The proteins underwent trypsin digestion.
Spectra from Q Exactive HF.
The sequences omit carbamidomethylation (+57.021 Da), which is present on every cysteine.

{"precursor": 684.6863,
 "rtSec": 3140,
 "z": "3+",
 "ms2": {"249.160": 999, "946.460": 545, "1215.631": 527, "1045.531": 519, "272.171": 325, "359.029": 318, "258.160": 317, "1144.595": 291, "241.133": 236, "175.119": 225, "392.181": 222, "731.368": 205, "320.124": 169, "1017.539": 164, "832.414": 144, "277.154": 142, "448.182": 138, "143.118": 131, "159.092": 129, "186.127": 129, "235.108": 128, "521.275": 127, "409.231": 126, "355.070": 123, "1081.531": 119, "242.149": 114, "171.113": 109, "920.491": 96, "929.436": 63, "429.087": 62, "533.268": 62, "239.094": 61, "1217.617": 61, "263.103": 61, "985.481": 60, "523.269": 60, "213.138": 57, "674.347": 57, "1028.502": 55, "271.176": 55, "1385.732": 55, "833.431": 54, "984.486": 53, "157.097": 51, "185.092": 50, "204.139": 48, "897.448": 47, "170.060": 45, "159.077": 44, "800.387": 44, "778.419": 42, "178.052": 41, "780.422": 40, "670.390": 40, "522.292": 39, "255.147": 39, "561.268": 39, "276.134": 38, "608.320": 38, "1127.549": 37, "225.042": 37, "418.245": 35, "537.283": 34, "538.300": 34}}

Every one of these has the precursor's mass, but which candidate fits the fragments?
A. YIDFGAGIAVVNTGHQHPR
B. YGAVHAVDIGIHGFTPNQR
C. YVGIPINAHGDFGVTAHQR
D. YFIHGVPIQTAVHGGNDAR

YIDFGAGIAVVNTGHQHPR (A). Matched b and y ions by option: 16 for A, 1 for B, 1 for C and 1 for D.

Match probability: 99%
Ion assignments:
143.118: internal-GI-CO
159.077: internal-TG
171.113: internal-GI
175.119: y1
235.108: internal-DF-CO
242.149: internal-AGI
249.160: a2
255.147: y2-NH3
263.103: internal-DF
272.171: y2
276.134: internal-FGA
277.154: b2
320.124: internal-DFG
392.181: b3
409.231: y3
523.269: y9^2
537.283: y4
608.320: y11^2
674.347: y5
731.368: y6
832.414: y7
929.436: y8-NH3
946.460: y8
1028.502: y9-NH3
1045.531: y9
1144.595: y10
1215.631: y11
1385.732: y13